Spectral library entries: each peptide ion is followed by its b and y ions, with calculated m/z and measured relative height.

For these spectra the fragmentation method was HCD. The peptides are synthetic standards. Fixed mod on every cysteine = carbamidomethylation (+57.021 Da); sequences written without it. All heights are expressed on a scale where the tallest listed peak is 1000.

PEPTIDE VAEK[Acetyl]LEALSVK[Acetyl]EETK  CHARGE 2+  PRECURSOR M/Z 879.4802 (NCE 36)
147.113;80 (y1)
171.113;340 (b2)
248.160;240 (y2)
300.155;1000 (b3)
377.203;160 (y3)
470.261;280 (b4)
506.246;400 (y4)
583.345;80 (b5)
676.351;790 (y5)
712.388;60 (b6)
775.420;250 (y6)
783.425;40 (b7)
862.452;680 (y7)
975.536;350 (y8)
1046.573;420 (y9)
1175.615;480 (y10)
1288.699;280 (y11)
1458.805;30 (y12)

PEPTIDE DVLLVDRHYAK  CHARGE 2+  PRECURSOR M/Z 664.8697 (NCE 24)
147.113;140 (y1)
215.103;240 (b2)
218.150;310 (y2)
328.187;430 (b3)
381.213;170 (y3)
441.271;300 (b4)
444.738;40 (y7^2)
474.767;80 (b8^2)
501.280;200 (y8^2)
518.272;100 (y4)
540.339;120 (b5)
556.298;410 (b9^2)
557.822;530 (y9^2)
591.817;1000 (b10^2)
607.356;380 (y10^2)
655.366;350 (b6)
674.373;590 (y5)
789.400;250 (y6)
811.467;70 (b7)
888.469;390 (y7)
948.526;180 (b8)
1001.553;180 (y8)
1111.589;270 (b9)
1114.637;80 (y9)
1182.627;150 (b10)

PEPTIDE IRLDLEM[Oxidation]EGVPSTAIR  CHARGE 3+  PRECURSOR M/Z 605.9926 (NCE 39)
175.119;130 (y1)
270.192;40 (b2)
288.203;20 (y2)
322.690;130 (y6^2)
359.240;20 (y3)
444.236;30 (b7^2)
460.288;110 (y4)
498.303;240 (b4)
547.320;270 (y5)
611.388;150 (b5)
644.373;1000 (y6)
740.430;290 (b6)
743.441;30 (y7)
800.462;80 (y8)
887.466;60 (b7)
929.505;30 (y9)
1016.508;30 (b8)
1073.530;130 (b9)

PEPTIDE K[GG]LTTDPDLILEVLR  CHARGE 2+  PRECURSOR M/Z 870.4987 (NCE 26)
175.119;50 (y1)
288.203;60 (y2)
356.229;540 (b2)
387.271;60 (y3)
457.277;340 (b3)
516.314;70 (y4)
558.325;170 (b4)
629.398;130 (y5)
673.352;590 (b5)
742.482;60 (y6)
855.566;70 (y7)
885.431;40 (b7)
970.593;20 (y8)
998.515;50 (b8)
1067.646;1000 (y9)
1111.599;100 (b9)
1182.673;260 (y10)
1224.683;60 (b10)
1283.721;350 (y11)
1353.726;40 (b11)
1384.768;850 (y12)
1452.794;20 (b12)
1497.852;70 (y13)
1565.879;20 (b13)

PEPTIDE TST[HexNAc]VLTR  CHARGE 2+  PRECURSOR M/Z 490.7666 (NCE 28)
175.119;520 (y1)
189.087;470 (b2)
276.167;300 (y2)
389.251;1000 (y3)
488.319;800 (y4)

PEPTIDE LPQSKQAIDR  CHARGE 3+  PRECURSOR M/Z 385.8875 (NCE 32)
175.119;650 (y1)
202.119;20 (y3^2)
211.144;50 (b2)
290.146;380 (y2)
365.714;70 (y6^2)
403.230;460 (y3)
409.230;140 (y7^2)
473.259;170 (y8^2)
474.267;1000 (y4)
521.786;610 (y9^2)
554.330;20 (b5)
602.326;590 (y5)
730.421;250 (y6)
817.453;810 (y7)
945.511;180 (y8)

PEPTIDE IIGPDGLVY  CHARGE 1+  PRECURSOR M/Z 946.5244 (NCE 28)
227.175;70 (b2)
281.150;40 (y2)
284.197;90 (b3)
451.255;30 (y4)
496.277;170 (b5)
553.298;750 (b6)
663.335;370 (y6)
666.382;710 (b7)
720.356;1000 (y7)
765.451;680 (b8)
833.440;120 (y8)

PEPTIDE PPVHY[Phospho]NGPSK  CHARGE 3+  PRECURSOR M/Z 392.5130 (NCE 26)
147.113;110 (y1)
216.124;80 (b4^2)
234.145;30 (y2)
294.181;20 (b3)
331.198;70 (y3)
337.639;20 (b5^2)
388.219;60 (y4)
394.660;60 (b6^2)
423.171;160 (b7^2)
431.240;70 (b4)
441.679;300 (y7^2)
491.213;120 (y8^2)
502.262;50 (y5)
515.213;30 (b9^2)
539.740;1000 (y9^2)
745.292;100 (y6)
845.334;110 (b7)
882.351;120 (y7)
981.419;20 (y8)

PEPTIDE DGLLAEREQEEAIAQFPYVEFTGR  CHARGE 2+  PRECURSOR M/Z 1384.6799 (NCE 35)
175.119;190 (y1)
232.140;95 (y2)
286.140;143 (b3)
333.188;48 (y3)
480.257;381 (y4)
609.299;143 (y5)
671.318;95 (b12^2)
708.367;48 (y6)
755.405;95 (b7)
884.447;95 (b8)
968.484;238 (y8)
1085.532;286 (y18^2)
1115.552;95 (y9)
1141.548;95 (b10)
1270.591;95 (b11)
1314.648;95 (y11)
1327.167;1000 (y23^2)

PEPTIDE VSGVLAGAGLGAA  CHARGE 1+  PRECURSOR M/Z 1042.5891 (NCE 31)
187.108;70 (b2)
218.114;180 (y3)
244.129;660 (b3)
331.198;180 (y4)
343.198;630 (b4)
388.219;180 (y5)
456.282;340 (b5)
459.256;110 (y6)
516.278;420 (y7)
527.319;430 (b6)
584.340;430 (b7)
587.315;350 (y8)
655.377;520 (b8)
700.399;120 (y9)
712.399;1000 (b9)
825.483;330 (b10)
882.504;210 (b11)
953.541;110 (b12)

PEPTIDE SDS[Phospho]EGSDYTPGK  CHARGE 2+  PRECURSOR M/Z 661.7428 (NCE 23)
147.113;30 (y1)
203.066;120 (b2)
204.134;60 (y2)
301.187;1000 (y3)
370.065;50 (b3)
402.235;240 (y4)
499.107;30 (b4)
556.129;20 (b5)
560.713;30 (y10^2)
565.298;90 (y5)
618.227;10 (y11^2)
643.161;10 (b6)
680.325;110 (y6)
758.188;50 (b7)
767.357;110 (y7)
824.378;330 (y8)
921.251;40 (b8)
953.421;70 (y9)
1120.419;90 (y10)

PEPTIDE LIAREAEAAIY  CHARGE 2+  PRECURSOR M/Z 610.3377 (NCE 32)
182.081;170 (y1)
227.175;20 (b2)
295.165;90 (y2)
392.222;40 (b7^2)
427.740;70 (b8^2)
454.314;20 (b4)
654.393;10 (b6)
783.436;140 (b7)
854.473;260 (b8)
925.510;1000 (b9)
993.500;20 (y9)
1038.594;130 (b10)

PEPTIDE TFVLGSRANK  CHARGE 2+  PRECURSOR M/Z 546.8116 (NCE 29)
147.113;40 (y1)
249.123;1000 (b2)
261.156;20 (y2)
332.193;10 (y3)
348.192;420 (b3)
373.219;80 (y7^2)
422.754;300 (y8^2)
461.276;20 (b4)
488.294;20 (y4)
496.288;90 (y9^2)
575.326;70 (y5)
632.347;670 (y6)
745.432;710 (y7)
761.430;10 (b7)
844.500;470 (y8)
946.510;30 (b9)

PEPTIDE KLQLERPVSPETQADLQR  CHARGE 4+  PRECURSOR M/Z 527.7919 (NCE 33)
175.119;170 (y1)
208.634;20 (y3^2)
242.186;50 (b2)
266.148;40 (y4^2)
301.666;20 (y5^2)
303.178;190 (y2)
365.696;20 (y6^2)
370.245;20 (b3)
384.740;20 (b6^2)
416.262;460 (y3)
460.261;130 (b12^3)
482.801;110 (b8^2)
526.317;760 (b9^2)
531.289;790 (y4)
574.843;60 (b10^2)
602.326;1000 (y5)
639.364;840 (b11^2)
645.350;10 (b17^3)
689.888;320 (b12^2)
730.384;140 (y6)
753.917;130 (b13^2)
768.473;30 (b6)
789.436;20 (b14^2)
831.432;60 (y7)
846.949;30 (b15^2)
964.594;30 (b8)
1051.626;40 (b9)